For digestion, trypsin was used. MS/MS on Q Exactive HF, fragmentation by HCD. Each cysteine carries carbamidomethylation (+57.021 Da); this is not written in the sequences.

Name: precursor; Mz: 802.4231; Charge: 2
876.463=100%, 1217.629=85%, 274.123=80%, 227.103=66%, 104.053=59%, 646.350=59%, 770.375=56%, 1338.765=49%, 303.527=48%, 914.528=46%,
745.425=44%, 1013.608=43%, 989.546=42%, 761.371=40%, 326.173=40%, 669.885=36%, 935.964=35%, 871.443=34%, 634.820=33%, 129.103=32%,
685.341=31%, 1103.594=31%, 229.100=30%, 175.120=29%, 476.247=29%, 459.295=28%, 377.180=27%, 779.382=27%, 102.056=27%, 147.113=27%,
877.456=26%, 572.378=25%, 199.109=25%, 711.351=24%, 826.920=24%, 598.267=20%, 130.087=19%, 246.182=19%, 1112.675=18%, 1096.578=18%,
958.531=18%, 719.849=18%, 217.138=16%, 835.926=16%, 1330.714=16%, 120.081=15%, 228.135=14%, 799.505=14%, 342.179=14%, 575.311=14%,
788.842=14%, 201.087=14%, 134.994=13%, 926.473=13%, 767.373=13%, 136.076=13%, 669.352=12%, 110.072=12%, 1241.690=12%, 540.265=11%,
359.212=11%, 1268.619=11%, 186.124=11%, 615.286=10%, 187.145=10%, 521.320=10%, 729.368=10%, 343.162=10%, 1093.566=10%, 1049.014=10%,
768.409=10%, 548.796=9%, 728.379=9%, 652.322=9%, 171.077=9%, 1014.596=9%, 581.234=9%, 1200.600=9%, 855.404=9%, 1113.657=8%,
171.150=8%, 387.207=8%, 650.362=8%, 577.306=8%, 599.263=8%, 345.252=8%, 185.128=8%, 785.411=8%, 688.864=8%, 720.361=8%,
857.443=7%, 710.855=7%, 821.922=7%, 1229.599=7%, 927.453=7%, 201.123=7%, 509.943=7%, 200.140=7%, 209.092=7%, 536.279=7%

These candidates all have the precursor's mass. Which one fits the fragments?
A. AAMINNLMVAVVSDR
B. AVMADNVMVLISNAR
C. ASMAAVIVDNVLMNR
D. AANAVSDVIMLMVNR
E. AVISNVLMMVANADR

AAMINNLMVAVVSDR, choice A. The b and y ions that match come to 15 for A, 1 for B, 1 for C, 2 for D and 1 for E.

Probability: 99%
Labelled peaks: 175.12 y1 +R; 377.18 y3 +SD; 476.25 y4 +V; 575.31 y5 +V; 646.35 y6 +A; 745.43 y7 +V; 876.46 y8 +M; 989.55 y9 +L; 1103.59 y10 +N; 1217.63 y11 +N; 1330.71 y12 +I; 274.12 b3 +AAM; 387.21 b4 +I; 615.29 b6 +NN; 728.38 b7 +L; 1200.60 y11-NH3; 598.27 b6-NH3; 711.35 b7-NH3; 359.21 a4; 342.18 INN internal; 104.05 immonium M